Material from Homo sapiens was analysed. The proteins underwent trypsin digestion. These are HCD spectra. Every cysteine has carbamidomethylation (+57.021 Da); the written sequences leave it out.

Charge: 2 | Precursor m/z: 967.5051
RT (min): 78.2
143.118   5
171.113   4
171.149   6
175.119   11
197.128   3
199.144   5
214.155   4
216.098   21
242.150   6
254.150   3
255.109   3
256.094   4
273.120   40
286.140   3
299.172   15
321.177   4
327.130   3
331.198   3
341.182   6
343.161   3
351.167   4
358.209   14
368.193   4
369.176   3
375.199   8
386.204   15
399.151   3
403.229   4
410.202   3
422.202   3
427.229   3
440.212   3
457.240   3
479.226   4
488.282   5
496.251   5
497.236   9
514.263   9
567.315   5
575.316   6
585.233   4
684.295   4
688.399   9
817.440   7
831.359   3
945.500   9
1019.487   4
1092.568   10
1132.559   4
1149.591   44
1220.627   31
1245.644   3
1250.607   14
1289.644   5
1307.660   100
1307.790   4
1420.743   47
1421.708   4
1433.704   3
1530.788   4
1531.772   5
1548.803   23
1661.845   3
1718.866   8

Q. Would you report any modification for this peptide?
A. No.

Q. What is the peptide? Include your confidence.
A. SQGLQISAGFQELSLAER
Reliability: secure

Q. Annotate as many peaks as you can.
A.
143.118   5 GL-CO internal
171.113   4 GL internal
171.149   6 unknown
175.119   11 y1
197.128   3 unknown
199.144   5 unknown
214.155   4 LQ-CO internal
216.098   21 b2
242.150   6 LQ internal
254.150   3 unknown
255.109   3 b3-H2O
256.094   4 b3-NH3
273.120   40 b3
286.140   3 unknown
299.172   15 QGL internal
321.177   4 unknown
327.130   3 unknown
331.198   3 unknown
341.182   6 unknown
343.161   3 unknown
351.167   4 unknown
358.209   14 a4
368.193   4 b4-H2O
369.176   3 b4-NH3
375.199   8 y3
386.204   15 b4
399.151   3 unknown
403.229   4 unknown
410.202   3 unknown
422.202   3 unknown
427.229   3 QGLQ internal
440.212   3 unknown
457.240   3 unknown
479.226   4 unknown
488.282   5 y4
496.251   5 b5-H2O
497.236   9 b5-NH3
514.263   9 b5
567.315   5 unknown
575.316   6 y5
585.233   4 unknown
684.295   4 unknown
688.399   9 y6
817.440   7 y7
831.359   3 unknown
945.500   9 y8
1019.487   4 unknown
1092.568   10 y9
1132.559   4 y10-NH3
1149.591   44 y10
1220.627   31 y11
1245.644   3 unknown
1250.607   14 unknown
1289.644   5 y12-H2O
1307.660   100 y12
1307.790   4 unknown
1420.743   47 y13
1421.708   4 unknown
1433.704   3 unknown
1530.788   4 y14-H2O
1531.772   5 y14-NH3
1548.803   23 y14
1661.845   3 unknown
1718.866   8 unknown

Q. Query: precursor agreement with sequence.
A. Taking 967.5025 as the calculated m/z, the error equals +2.7 ppm.

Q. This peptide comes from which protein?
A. Piwi-like protein 1 (PIWIL1, Q96J94), residues 62 to 79.

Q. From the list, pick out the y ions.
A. y1, y3, y4, y5, y6, y7, y8, y9, y10, y11, y12, y13 and y14.

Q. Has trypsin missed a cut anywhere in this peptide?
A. It has none.